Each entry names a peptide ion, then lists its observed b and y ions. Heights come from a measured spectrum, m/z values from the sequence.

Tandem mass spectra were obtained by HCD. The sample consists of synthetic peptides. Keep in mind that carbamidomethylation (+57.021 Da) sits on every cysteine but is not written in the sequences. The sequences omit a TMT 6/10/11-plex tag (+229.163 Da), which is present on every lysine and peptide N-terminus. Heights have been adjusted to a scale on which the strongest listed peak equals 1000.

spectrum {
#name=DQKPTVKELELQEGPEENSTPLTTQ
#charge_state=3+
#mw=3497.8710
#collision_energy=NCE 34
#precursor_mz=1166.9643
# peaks
(928.558, 1000) (b10(2+));
(559.309, 850) (y5);
(147.076, 780) (y1);
(1113.651, 670) (b13(2+));
(1049.130, 620) (b12(2+));
(345.197, 500) (b1);
(985.100, 480) (b11(2+));
(248.124, 450) (y2);
(1142.162, 450) (b14(2+));
(830.514, 410) (b3);
(807.495, 320) (b8(2+));
(864.037, 300) (b9(2+));
(349.172, 200) (y3);
(742.974, 170) (b7(2+));
(1255.209, 160) (b16(2+));
(1319.731, 140) (b17(2+));
(1376.752, 140) (b18(2+));
(1470.792, 120) (b20(2+));
(473.256, 110) (b2);
(1127.682, 110) (b6);
(415.760, 100) (b3(2+));
(660.356, 70) (y6)
}

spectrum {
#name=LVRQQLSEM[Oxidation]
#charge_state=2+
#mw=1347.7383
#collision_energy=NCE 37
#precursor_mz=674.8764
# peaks
(592.353, 1000) (b8(2+));
(527.832, 657) (b7(2+));
(166.053, 478) (y1);
(427.774, 478) (b5(2+));
(442.323, 463) (b2);
(343.254, 388) (b1);
(484.316, 284) (b6(2+));
(598.424, 224) (b3);
(363.745, 209) (b4(2+));
(854.541, 209) (b5);
(726.482, 179) (b4);
(967.625, 134) (b6);
(1054.657, 104) (b7);
(1183.700, 75) (b8)
}

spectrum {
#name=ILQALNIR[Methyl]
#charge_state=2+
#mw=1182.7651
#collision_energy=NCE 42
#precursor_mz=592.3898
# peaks
(189.135, 1000) (y1);
(343.254, 600) (b1);
(584.397, 510) (b3);
(655.434, 510) (b4);
(456.338, 330) (b2);
(841.525, 160) (y7);
(768.518, 140) (b5);
(882.561, 120) (b6);
(302.219, 100) (y2);
(600.383, 100) (y5);
(728.441, 90) (y6);
(416.262, 50) (y3);
(529.346, 50) (y4)
}

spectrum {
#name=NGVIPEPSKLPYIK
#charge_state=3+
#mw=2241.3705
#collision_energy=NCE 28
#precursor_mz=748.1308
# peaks
(702.455, 1000) (y8(2+));
(815.503, 770) (y10(2+));
(749.476, 760) (y4);
(613.387, 510) (b4);
(690.916, 390) (b9(2+));
(839.482, 360) (b6);
(376.276, 310) (y1);
(500.303, 300) (b3);
(872.045, 200) (y11(2+));
(344.213, 110) (b1);
(489.360, 100) (y2);
(862.560, 100) (y5);
(934.058, 80) (b13(2+));
(877.516, 70) (b12(2+));
(610.413, 60) (y6(2+));
(950.090, 60) (y13(2+));
(401.235, 50) (b2)
}

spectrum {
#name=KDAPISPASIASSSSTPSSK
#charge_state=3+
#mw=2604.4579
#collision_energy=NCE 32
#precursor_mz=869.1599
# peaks
(647.393, 1000) (y4);
(663.395, 680) (b9(2+));
(755.456, 600) (b11(2+));
(1096.568, 340) (y9);
(719.937, 320) (b10(2+));
(619.879, 280) (b8(2+));
(868.467, 280) (y16(2+));
(1167.605, 280) (y10);
(535.834, 270) (b6(2+));
(835.472, 240) (y6);
(798.972, 230) (b12(2+));
(922.504, 230) (y7);
(1009.536, 200) (y8);
(748.440, 190) (y5);
(1070.661, 190) (b6);
(351.731, 150) (b2(2+));
(492.318, 140) (b5(2+));
(702.455, 120) (b2);
(983.629, 120) (b5);
(324.200, 90) (y4(2+));
(773.492, 80) (b3);
(842.488, 80) (b13(2+));
(376.276, 70) (y1);
(463.308, 70) (y2);
(886.004, 70) (b14(2+));
(980.044, 70) (b16(2+));
(550.340, 60) (y3);
(387.250, 50) (b3(2+));
(929.520, 50) (b15(2+));
(1238.751, 50) (b8);
(1325.783, 50) (b9);
(1280.690, 40) (y11);
(1367.722, 40) (y12);
(1438.867, 40) (b10);
(435.776, 30) (b4(2+));
(584.361, 30) (b7(2+));
(768.409, 30) (y14(2+));
(1509.904, 30) (b11);
(1535.811, 30) (y14);
(374.724, 20) (y5(2+));
(587.428, 20) (b1);
(1622.844, 20) (y15);
(870.545, 10) (b4)
}

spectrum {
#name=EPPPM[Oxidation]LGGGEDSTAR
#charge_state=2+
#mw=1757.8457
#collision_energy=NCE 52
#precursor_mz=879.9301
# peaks
(434.236, 1000) (y4);
(175.119, 770) (y1);
(359.213, 600) (b1);
(456.266, 340) (b2);
(246.156, 250) (y2);
(849.370, 240) (y9);
(347.204, 190) (y3);
(549.263, 190) (y5);
(962.454, 120) (y10);
(792.348, 90) (y8);
(735.327, 60) (y7);
(678.305, 20) (y6)
}

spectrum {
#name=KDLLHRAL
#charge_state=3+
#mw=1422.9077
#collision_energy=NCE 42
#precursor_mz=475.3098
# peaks
(351.731, 1000) (b2(2+));
(408.273, 450) (b3(2+));
(464.815, 450) (b4(2+));
(533.345, 280) (b5(2+));
(722.467, 260) (y6);
(609.383, 190) (y5);
(496.299, 180) (y4);
(359.240, 100) (y3);
(702.455, 80) (b2);
(837.494, 80) (y7);
(132.102, 60) (y1);
(294.218, 50) (b1(2+));
(815.539, 50) (b3);
(928.623, 40) (b4);
(203.139, 30) (y2);
(611.395, 10) (b6(2+))
}